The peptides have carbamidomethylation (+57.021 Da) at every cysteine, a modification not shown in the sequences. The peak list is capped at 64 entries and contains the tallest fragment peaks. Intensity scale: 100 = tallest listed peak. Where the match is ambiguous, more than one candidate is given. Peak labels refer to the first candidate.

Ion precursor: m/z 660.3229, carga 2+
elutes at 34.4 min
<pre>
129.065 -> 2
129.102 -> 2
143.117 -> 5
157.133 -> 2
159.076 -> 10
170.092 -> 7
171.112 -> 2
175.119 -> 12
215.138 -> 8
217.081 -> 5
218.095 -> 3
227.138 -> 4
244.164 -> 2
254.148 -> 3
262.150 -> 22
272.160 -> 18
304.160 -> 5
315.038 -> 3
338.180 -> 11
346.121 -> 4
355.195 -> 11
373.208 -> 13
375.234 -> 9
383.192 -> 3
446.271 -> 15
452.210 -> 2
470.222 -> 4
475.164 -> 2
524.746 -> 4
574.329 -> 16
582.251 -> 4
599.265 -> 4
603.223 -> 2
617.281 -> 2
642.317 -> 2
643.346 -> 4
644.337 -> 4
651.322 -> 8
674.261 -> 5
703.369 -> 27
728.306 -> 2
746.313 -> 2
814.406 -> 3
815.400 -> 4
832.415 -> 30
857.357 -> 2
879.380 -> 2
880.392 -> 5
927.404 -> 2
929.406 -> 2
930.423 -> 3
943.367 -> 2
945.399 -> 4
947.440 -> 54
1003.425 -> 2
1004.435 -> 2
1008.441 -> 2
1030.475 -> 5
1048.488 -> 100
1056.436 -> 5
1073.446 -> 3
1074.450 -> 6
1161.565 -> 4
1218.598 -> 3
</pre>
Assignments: 1048.488 y9, 947.440 y8, 832.415 y7, 703.369 y6, 262.150 y2, 272.160 b3, 574.329 y5, 446.271 y4, 373.208 b4, 175.119 y1, 355.195 b4-H2O, 159.076 b2, 375.234 y3, 215.138 int IT, 651.322 prec-H2O++, 217.081 int TD, 1030.475 y9-H2O, 143.117 int GI-CO, 1161.565 y10, 524.746 y9++, 346.121 int TDE, 470.222 b5-H2O, 599.265 b6-H2O, 930.423 y8-NH3, 254.148 b3-H2O, 1218.598 y11, 814.406 y7-H2O, 746.313 b7, 171.112 int GI, 728.306 b7-H2O, 857.357 b8-NH3, 475.164 int TDEE, 244.164 a3, 927.404 b9-H2O, 617.281 b6
What it could be:
* TGITDEEQAISR (99%)
Calculated mass: 1318.6365 Da | Precursor error: -4.0 ppm | Bond coverage: 11 of 11 | Source protein: Ubiquitin carboxyl-terminal hydrolase 25 (USP25, Q9UHP3) | Residues: 120-131 | Neutral mass: 1318.631 Da

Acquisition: Sample: Homo sapiens. Fragmentation | HCD.